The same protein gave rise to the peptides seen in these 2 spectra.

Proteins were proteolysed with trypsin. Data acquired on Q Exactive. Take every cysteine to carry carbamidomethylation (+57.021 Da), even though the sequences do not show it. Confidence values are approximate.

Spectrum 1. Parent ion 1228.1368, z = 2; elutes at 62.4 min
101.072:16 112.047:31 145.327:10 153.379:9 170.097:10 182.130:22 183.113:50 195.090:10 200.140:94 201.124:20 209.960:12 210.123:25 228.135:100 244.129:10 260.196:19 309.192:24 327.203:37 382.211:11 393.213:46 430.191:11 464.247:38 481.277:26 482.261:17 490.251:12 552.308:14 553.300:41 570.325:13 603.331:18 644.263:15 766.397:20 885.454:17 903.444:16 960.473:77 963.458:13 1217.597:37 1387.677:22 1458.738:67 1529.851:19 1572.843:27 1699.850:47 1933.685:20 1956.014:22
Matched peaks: 260.196: y2; 490.251: y4; 603.331: y5; 766.397: y6; 903.444: y7; 960.473: y8; 1217.597: y10; 1387.677: y12; 1458.738: y13; 1699.850: y16; 228.135: b2; 327.203: b3; 570.325: b6; 885.454: y7-H2O; 210.123: b2-H2O; 309.192: b3-H2O; 481.277: b5-H2O; 482.261: b5-NH3; 552.308: b6-H2O; 553.300: b6-NH3; 101.072: a1; 200.140: a2; 183.113: internal VT-H2O; 201.124: internal VT; 244.129: internal TAA
Call: QVVTAAADGAIAGIWAGHYIDDIK [99%]

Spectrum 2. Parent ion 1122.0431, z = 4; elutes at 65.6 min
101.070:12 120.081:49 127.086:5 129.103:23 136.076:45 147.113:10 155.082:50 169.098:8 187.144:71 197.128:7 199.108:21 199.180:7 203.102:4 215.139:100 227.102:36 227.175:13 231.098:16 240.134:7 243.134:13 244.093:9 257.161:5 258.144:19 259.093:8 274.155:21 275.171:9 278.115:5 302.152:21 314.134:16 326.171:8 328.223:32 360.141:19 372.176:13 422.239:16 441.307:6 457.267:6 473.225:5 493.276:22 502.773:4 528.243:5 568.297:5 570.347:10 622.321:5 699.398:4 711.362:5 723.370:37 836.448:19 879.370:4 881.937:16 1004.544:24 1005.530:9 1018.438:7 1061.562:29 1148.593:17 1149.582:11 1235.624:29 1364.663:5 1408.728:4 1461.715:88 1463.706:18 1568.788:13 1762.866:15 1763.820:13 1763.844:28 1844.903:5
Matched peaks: 147.113: y1; 275.171: y2; 422.239: y3; 493.276: y4; 622.321: y5; 723.370: y6; 836.448: y7; 1004.544: y9; 502.773: y9 2+; 1061.562: y10; 1148.593: y11; 1235.624: y12; 1364.663: y13; 1461.715: y14; 1762.866: y17; 881.937: y17 2+; 215.139: b2; 328.223: b3; 441.307: b4; 570.347: b5; 699.398: b6; 1408.728: b13; 1568.788: b14; 1844.903: b16; 129.103: y1-H2O; 257.161: y2-H2O; 258.144: y2-NH3; 197.128: b2-H2O; 187.144: a2; 127.086: internal PG-CO; 155.082: internal PG; 169.098: internal PA; 199.108: internal PE-CO; 199.180: internal II-CO; 203.102: internal TE-CO; 227.102: internal PE; 227.175: internal II; 231.098: internal TE; 243.134: internal LE; 244.093: internal EN; 259.093: internal EE; 278.115: internal NY; 302.152: internal PGF; 314.134: internal PES; 360.141: internal TEE; 372.176: internal LEE; 473.225: internal ITEE; 528.243: internal PGFPE; 101.070: immonium Q; 120.081: immonium F; 136.076: immonium Y
Call: TIILEEKPNQGGQCYITEEIENYPGFPESSGPALTEAFQK [99%]

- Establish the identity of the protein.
  Thioredoxin reductase (trxB, S6A3N3, Treponema pedis).

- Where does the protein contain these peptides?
  TIILEEKPNQGGQCYITEEIENYPGFPESSGPALTEAFQK (30-69), QVVTAAADGAIAGIWAGHYIDDIK (287-310).

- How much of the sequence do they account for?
  64 of its 317 residues (20%).